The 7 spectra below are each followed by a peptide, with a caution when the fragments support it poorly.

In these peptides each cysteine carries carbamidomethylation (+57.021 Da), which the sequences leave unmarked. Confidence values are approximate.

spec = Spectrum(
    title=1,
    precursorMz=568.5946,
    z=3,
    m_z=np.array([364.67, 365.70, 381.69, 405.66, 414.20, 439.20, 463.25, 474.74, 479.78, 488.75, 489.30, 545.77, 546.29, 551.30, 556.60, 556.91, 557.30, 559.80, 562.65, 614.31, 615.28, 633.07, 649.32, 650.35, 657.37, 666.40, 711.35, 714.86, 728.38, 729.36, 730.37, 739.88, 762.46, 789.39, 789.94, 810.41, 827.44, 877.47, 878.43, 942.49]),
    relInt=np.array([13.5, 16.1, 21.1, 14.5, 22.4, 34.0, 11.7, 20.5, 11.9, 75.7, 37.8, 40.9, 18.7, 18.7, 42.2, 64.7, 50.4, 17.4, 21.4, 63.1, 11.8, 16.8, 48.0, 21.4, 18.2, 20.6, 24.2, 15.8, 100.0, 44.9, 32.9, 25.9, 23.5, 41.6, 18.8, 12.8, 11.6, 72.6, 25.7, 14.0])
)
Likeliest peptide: Q(deam)HPDAVLDVNGYCSK
ID confidence: 0.80
Alternative assignments: anything else 0.20
Fragment assignments:
557.30: y4
614.31: y5 +G
728.38: y6 +N
364.67: y6^2
827.44: y7 +V
414.20: y7^2
942.49: y8 +D
649.32: b6
762.46: b7 +L
381.69: b7^2
877.47: b8 +D
439.20: b8^2
488.75: b9^2 +V
545.77: b10^2 +N
711.35: y6-NH3
810.41: y7-NH3
479.78: b9-H2O^2
562.65: p-H2O^3
615.28: y5 13C
650.35: b6 13C
729.36: y6 13C
878.43: b8 13C

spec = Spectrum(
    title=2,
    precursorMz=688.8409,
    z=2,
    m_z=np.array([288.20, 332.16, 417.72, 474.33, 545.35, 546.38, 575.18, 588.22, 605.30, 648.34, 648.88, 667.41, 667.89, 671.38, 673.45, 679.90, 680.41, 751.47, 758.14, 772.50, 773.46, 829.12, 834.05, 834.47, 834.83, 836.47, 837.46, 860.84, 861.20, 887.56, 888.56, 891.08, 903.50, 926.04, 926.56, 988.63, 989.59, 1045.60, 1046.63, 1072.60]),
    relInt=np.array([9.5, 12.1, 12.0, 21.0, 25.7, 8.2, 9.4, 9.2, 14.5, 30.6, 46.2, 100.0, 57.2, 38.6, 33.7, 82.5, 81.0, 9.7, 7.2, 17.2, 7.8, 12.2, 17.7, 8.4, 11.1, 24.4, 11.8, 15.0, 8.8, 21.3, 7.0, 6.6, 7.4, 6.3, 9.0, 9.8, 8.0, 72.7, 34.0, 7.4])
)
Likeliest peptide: (carb)-CKGTDVQAWIR
ID confidence: 0.85
Alternative assignments: anything else 0.15
Error: +0.4 ppm | Source protein: Lysozyme C (LYZ, P00698)
Fragment assignments:
288.20: y2 +IR
474.33: y3 +W
545.35: y4 +A
673.45: y5 +Q
772.50: y6 +V
887.56: y7 +D
988.63: y8 +T
1045.60: y9 +G
332.16: b2 +(carb)-CK
605.30: b5 +GTD
903.50: b8 +VQA
588.22: b5-NH3
1072.60: b9-NH3
679.90: p-H2O^2
546.38: y4 13C
773.46: y6 13C
888.56: y7 13C
1046.63: y9 13C

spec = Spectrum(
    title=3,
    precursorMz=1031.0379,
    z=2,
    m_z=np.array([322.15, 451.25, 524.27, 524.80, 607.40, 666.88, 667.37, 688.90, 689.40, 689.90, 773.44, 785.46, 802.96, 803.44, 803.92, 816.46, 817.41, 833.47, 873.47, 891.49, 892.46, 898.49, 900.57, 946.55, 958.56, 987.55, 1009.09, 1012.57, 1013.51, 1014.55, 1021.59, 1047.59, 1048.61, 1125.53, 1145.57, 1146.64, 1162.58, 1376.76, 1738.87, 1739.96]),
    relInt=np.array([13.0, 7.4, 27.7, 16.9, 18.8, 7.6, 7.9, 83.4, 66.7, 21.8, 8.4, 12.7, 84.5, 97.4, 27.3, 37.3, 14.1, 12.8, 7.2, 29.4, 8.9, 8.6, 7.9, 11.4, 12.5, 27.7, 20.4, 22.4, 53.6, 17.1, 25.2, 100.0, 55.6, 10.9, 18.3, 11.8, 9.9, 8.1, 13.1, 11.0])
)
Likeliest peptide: AVVADLDTLDTLPEREFR isolated at M+1
ID confidence: 0.99
Source protein: 3-dehydroquinate synthase (aroB, A0A1E7YJ52)
Fragment assignments:
322.15: y2 +FR
451.25: y3 +E
607.40: y4 +R
833.47: y6 +PE
946.55: y7 +L
1047.59: y8 +T
1162.58: y9 +D
1376.76: y11 +TL
688.90: y11^2
802.96: y13^2 +LD
785.46: b8
898.49: b9 +L
1013.51: b10 +D
1738.87: b16
816.46: y6-NH3
1145.57: y9-NH3
667.37: b7-NH3
1021.59: p-H2O^2
817.41: y6-NH3 13C
1014.55: b10 13C
1048.61: y8 13C
1146.64: y9-NH3 13C
1739.96: b16 13C

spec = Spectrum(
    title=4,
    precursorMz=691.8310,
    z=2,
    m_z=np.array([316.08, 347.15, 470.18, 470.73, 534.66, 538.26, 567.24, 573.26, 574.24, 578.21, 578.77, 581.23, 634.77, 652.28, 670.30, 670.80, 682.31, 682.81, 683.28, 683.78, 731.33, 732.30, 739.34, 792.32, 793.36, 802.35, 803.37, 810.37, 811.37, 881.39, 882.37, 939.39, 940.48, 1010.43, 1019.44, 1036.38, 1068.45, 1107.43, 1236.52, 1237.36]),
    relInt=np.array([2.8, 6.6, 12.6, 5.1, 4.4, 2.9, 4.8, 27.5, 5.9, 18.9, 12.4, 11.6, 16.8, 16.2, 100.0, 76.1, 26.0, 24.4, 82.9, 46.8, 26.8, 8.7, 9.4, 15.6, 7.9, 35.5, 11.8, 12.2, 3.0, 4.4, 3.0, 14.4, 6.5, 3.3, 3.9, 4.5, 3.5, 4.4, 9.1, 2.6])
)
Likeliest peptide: (carb)-ALSEHASAPEAEK
ID confidence: 0.85
Alternative assignments: anything else 0.15
Error: +0.1 ppm | Source protein: Chaperone protein DnaK (dnaK, A0A1E7YMD0)
Fragment assignments:
347.15: y3 +AEK
573.26: y5 +PE
731.33: y7 +SA
802.35: y8 +A
939.39: y9 +H
470.18: y9^2
1068.45: y10 +E
534.66: y10^2
578.21: y11^2 +S
634.77: y12^2 +L
581.23: b5
652.28: b6 +A
739.34: b7 +S
810.37: b8 +A
1036.38: b10 +PE
1107.43: b11 +A
1236.52: b12 +E
792.32: b8-H2O
1019.44: b10-NH3
683.28: p-H2O^2
683.78: p-NH3^2
574.24: y5 13C
732.30: y7 13C
803.37: y8 13C
811.37: b8 13C
940.48: y9 13C
1237.36: b12 13C

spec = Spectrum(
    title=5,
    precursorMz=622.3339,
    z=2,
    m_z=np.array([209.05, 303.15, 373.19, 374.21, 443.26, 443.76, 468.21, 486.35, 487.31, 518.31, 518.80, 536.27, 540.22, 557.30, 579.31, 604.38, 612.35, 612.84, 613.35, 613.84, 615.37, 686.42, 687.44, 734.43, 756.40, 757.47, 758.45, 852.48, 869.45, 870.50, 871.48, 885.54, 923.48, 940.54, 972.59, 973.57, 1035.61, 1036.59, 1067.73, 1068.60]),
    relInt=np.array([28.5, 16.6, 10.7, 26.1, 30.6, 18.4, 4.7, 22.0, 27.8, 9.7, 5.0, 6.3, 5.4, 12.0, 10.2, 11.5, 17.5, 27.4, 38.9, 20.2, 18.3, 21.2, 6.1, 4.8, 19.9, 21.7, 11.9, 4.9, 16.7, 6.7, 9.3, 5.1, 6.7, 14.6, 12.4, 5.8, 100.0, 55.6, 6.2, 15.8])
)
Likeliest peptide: GNVSQAAQLAQR isolated at M+1
ID confidence: 0.99
Fragment assignments:
303.15: y2 +QR
374.21: y3 +A
487.31: y4 +L
615.37: y5 +Q
686.42: y6 +A
757.47: y7 +A
885.54: y8 +Q
443.26: y8^2
972.59: y9 +S
536.27: y10^2 +V
486.35: b5
557.30: b6 +A
756.40: b8 +AQ
869.45: b9 +L
940.54: b10 +A
1068.60: b11 +Q
468.21: b5-H2O
540.22: b6-NH3
852.48: b9-NH3
923.48: b10-NH3
612.84: p-H2O^2
687.44: y6 13C
758.45: y7 13C
870.50: b9 13C
973.57: y9 13C

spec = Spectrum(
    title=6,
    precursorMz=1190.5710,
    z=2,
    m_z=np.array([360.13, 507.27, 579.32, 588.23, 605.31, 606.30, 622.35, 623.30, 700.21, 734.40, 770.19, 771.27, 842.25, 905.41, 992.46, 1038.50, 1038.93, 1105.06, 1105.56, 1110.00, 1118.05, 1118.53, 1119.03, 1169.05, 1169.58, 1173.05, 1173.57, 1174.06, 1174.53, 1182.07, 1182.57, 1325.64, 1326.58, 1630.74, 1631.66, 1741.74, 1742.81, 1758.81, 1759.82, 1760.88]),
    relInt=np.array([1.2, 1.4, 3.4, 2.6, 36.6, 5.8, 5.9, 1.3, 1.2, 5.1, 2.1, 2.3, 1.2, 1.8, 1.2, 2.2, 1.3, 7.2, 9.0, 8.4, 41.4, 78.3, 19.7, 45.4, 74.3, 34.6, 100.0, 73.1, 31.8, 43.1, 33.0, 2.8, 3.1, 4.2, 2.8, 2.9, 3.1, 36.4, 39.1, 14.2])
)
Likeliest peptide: (carb)-RHGLDNYRGYSLGNWVCAAK
ID confidence: 0.35
Alternative assignments: anything else 0.65
Fragment assignments:
734.40: y6
905.41: y8 +GN
1105.56: y10 +SL
1325.64: y12 +GY
1758.81: y15 +NYR
507.27: b4
622.35: b5 +D
1741.74: y15-NH3
605.31: b5-NH3
1038.50: b8-NH3
606.30: b5-NH3 13C
623.30: b5 13C
1742.81: y15-NH3 13C
1759.82: y15 13C

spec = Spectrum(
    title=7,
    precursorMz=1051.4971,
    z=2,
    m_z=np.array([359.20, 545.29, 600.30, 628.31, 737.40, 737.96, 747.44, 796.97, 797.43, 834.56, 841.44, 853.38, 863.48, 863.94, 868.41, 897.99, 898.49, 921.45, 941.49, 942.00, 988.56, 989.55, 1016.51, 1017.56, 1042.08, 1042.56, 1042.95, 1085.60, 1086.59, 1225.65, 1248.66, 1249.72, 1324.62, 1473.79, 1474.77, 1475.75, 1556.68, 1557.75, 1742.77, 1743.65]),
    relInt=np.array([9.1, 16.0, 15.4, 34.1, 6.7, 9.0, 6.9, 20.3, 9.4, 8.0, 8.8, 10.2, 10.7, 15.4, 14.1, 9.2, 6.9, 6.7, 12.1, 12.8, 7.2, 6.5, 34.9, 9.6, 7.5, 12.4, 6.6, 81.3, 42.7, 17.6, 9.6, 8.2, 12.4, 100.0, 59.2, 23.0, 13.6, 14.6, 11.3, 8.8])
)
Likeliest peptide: FLDDHPQYPQ(deam)LSDADIAR
ID confidence: 0.80
Alternative assignments: FLDDHPQ(deam)YPQLSDADIAR 0.10
Too few site-determining ions to place the modification firmly.
Source protein: Phosphatase (BAE27_02635, A0A1E7YXI8)
Fragment assignments (best match):
359.20: y3 +IAR
545.29: y5 +AD
747.44: y7 +SD
1086.59: y10 +PQ(deam)L
1474.77: y13 +PQY
737.96: y13^2
921.45: y16^2 +DDH
628.31: b5
853.38: b7 +PQ
1016.51: b8 +Y
1557.75: b13
797.43: y14-H2O^2
1225.65: b10-NH3
600.30: a5
988.56: a8
1042.56: p-H2O^2
1017.56: b8 13C
1475.75: y13 13C

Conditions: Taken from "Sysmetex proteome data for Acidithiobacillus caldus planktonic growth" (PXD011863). Sample origin: Acidithiobacillus caldus. Proteolytic enzyme: trypsin. Mass spectrometer: LTQ Orbitrap Elite. MS2 resolution: low (0.5 m/z tolerance).